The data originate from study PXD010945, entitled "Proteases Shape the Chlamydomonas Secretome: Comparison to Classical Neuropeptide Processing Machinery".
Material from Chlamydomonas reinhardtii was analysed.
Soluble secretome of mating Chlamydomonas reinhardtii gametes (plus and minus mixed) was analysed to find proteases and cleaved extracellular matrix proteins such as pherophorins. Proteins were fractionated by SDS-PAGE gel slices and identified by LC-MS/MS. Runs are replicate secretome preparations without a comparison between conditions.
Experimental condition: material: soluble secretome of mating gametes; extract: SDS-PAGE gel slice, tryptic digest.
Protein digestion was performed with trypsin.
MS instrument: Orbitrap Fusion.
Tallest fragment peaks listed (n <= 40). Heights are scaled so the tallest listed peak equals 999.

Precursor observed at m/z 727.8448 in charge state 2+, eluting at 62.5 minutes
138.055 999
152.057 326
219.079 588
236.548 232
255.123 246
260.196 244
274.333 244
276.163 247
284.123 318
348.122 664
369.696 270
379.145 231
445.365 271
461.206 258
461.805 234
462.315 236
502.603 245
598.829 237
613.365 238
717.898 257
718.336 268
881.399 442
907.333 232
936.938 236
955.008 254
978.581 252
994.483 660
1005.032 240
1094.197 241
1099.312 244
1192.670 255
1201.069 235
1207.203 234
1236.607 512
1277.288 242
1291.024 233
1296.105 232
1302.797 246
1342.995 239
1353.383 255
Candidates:
1. AM(+15.99)EILYNNDDLK (99%)
Formula: C62H99N15O23S | Error: -0.6 ppm | Bonds covered: 6 of 11 | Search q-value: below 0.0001 | Source protein: Carbamoyl phosphate synthase arginine-specific large chain, chloroplastic (CHLRE_08g358580v5, A0A2K3DGA4) | Protein's organism: Chlamydomonas reinhardtii | Order taken from the database: A1-M2, N7-D10, L11-K12
Fragment ions:
138.055 999 none
152.057 326 none
219.079 588 b2
236.548 232 none
255.123 246 none
260.196 244 y2
274.333 244 none
276.163 247 none
284.123 318 b3-CH4SO
348.122 664 b3
369.696 270 none
379.145 231 none
445.365 271 none
461.206 258 b4
461.805 234 none
462.315 236 none
502.603 245 none
598.829 237 none
613.365 238 none
717.898 257 none
718.336 268 y6
881.399 442 y7
907.333 232 none
936.938 236 none
955.008 254 none
978.581 252 none
994.483 660 y8
1005.032 240 none
1094.197 241 none
1099.312 244 none
1192.670 255 none
1201.069 235 none
1207.203 234 none
1236.607 512 y10
1277.288 242 none
1291.024 233 none
1296.105 232 none
1302.797 246 none
1342.995 239 none
1353.383 255 none